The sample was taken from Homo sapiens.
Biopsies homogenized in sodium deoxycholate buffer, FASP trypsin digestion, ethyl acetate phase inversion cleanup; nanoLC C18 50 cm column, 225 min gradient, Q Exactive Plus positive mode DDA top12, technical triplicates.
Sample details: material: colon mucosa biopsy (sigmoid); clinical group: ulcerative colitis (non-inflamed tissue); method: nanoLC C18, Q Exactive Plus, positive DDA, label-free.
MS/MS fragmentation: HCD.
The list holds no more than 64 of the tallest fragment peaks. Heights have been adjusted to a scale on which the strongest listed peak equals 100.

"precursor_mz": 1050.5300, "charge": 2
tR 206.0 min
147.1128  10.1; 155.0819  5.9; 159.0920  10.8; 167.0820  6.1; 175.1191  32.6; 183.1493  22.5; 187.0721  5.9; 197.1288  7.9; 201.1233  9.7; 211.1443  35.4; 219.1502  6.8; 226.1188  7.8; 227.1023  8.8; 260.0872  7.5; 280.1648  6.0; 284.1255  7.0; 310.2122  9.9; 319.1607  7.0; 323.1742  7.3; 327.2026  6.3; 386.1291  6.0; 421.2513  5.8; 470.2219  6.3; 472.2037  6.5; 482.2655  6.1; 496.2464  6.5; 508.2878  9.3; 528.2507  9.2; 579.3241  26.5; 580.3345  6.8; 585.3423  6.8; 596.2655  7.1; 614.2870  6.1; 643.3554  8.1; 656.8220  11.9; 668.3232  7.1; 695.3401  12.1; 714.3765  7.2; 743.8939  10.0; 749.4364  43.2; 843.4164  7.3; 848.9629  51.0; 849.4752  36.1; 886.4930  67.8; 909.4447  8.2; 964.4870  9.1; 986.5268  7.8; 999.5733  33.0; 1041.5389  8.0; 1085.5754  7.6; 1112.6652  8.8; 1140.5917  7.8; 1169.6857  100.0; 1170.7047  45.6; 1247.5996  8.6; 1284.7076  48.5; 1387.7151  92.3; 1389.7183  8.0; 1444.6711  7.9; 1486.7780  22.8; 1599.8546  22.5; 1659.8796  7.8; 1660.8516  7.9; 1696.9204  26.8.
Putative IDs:
1. DSGSPLVC[+57.0215]N[+0.9840]GLIHGIASFVR [0.99]
Modifications: carbamidomethylation on C8 and deamidation on N9
Molecular formula: C91H146N26O29S
Theoretical neutral mass: 2099.0470 Da
Error: -0.7 ppm
Measured neutral mass: 2099.045 Da
Peaks accounted for: 175.1191 = y_1 | 260.0872 = b_3 | 310.2122 = internal PLV | 421.2513 = y_3 | 508.2878 = y_4 | 579.3241 = y_5 | 585.3423 = y_11++ | 749.4364 = y_7 | 886.4930 = y_8 | 999.5733 = y_9 | 1041.5389 = prec-H2O++ | 1112.6652 = y_10 | 1169.6857 = y_11 | 1284.7076 = y_12